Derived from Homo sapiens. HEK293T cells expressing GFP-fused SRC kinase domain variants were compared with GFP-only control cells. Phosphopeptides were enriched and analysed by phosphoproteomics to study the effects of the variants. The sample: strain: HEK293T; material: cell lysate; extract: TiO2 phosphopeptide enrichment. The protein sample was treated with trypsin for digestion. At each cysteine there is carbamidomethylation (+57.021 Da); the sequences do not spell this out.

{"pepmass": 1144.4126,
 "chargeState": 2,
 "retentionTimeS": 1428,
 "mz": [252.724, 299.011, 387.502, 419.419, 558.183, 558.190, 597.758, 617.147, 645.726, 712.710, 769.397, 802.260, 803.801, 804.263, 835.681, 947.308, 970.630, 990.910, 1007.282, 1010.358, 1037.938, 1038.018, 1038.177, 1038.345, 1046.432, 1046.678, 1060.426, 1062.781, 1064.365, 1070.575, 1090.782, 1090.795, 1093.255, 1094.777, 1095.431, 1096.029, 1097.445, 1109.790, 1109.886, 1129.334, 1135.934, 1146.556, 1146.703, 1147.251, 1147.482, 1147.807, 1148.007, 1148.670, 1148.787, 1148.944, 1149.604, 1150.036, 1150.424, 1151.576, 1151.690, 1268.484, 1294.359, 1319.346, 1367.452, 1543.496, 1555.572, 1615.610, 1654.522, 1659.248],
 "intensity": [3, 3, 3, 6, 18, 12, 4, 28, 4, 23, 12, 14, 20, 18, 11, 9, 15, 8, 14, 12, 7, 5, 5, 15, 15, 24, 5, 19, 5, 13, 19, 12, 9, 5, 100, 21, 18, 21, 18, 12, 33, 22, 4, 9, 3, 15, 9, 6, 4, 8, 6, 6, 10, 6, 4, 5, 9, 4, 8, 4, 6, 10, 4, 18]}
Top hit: VLDEEGS[+79.9663]EREFDEDS[+79.9663]DEK
Conf.: 0.90
Error: +0.7 ppm
Bonds covered: 6 of 17
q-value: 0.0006
Order not fixed by the main ion series: V1-L2, D3-R9, F11-D12, S15-K18
Fragment assignments:
558.183 y4
802.260 y6 +ED
1064.365 y8 +FD
1038.345 y16++
1095.431 b9
1615.610 b13